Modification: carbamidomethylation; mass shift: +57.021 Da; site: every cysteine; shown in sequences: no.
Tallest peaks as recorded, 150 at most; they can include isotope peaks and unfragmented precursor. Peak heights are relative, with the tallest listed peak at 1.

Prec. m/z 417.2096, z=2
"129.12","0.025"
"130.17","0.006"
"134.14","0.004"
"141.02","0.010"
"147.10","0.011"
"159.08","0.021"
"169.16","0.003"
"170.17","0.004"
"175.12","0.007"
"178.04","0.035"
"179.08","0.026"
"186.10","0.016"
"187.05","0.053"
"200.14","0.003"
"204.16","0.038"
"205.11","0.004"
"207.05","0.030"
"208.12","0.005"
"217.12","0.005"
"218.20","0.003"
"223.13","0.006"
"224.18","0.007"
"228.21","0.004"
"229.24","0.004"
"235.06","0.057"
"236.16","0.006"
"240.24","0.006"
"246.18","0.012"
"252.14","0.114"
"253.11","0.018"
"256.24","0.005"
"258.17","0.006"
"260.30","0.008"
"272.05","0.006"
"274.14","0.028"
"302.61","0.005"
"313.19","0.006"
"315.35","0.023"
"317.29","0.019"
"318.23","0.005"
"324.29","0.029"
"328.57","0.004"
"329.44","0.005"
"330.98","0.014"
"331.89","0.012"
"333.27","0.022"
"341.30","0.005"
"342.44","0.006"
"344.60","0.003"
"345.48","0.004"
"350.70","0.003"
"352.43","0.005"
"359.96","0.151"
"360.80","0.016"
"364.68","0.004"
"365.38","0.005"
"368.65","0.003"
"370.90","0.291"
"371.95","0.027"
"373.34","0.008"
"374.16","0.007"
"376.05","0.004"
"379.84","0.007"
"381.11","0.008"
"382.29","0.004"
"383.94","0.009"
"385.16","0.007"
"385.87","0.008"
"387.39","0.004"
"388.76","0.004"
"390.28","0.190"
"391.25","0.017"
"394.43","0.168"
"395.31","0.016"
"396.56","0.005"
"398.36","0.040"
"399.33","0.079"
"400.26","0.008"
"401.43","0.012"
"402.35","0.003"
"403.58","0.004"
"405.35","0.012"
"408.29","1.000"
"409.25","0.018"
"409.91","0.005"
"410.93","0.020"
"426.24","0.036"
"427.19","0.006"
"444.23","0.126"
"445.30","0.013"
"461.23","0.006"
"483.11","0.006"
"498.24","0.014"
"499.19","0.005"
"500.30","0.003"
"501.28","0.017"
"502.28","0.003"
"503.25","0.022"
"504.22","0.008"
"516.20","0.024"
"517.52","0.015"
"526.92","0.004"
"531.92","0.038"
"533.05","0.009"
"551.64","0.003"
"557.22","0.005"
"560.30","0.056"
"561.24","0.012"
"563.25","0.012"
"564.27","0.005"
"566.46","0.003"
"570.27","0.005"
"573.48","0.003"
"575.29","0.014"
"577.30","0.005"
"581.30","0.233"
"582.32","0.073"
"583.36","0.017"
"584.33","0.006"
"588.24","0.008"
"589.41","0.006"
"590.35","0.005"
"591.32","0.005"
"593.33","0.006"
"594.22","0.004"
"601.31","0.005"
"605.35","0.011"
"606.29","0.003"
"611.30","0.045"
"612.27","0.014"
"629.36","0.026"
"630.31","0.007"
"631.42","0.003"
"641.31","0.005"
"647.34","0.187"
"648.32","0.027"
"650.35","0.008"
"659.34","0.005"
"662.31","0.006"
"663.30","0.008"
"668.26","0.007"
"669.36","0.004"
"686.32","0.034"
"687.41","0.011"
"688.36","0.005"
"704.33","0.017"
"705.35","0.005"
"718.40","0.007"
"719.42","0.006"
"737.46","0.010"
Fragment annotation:
408.29	precursor-H2O(2+)
390.28	y(4)
647.34	y(7)
444.23	b(5)
252.14	y(5)(2+)
187.05	b(2)
426.24	b(5)-H2O
324.29	y(7)(2+)
274.14	b(3)
648.32	y(7) M+1
629.36	y(7)-H2O
503.25	y(5)
333.27	y(3)
159.08	a(2)
391.25	y(4) M+1
445.30	b(5) M+1
504.22	y(5) M+1
630.31	y(7)-H2O M+1
427.19	b(5)-H2O M+1
Suggested sequence: GESGLGSAR (prob. 99%)
Chemical formula: C32H56N12O14; Error: +0.9 ppm; Intensity explained: 46%; Cleavages seen: 5 of 8; Observed mass: 832.405 Da; Residues the ladder does not order: G1-E2, S7-R9

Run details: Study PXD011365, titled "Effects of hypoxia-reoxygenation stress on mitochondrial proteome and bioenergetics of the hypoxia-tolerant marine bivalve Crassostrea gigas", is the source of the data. Taxon: Magallana gigas. Experimental condition: material: gill mitochondria; extract: phosphoprotein-enriched mitochondrial proteins. The proteins were cleaved with trypsin. Fragment masses are of low resolution, good to about 0.5 m/z.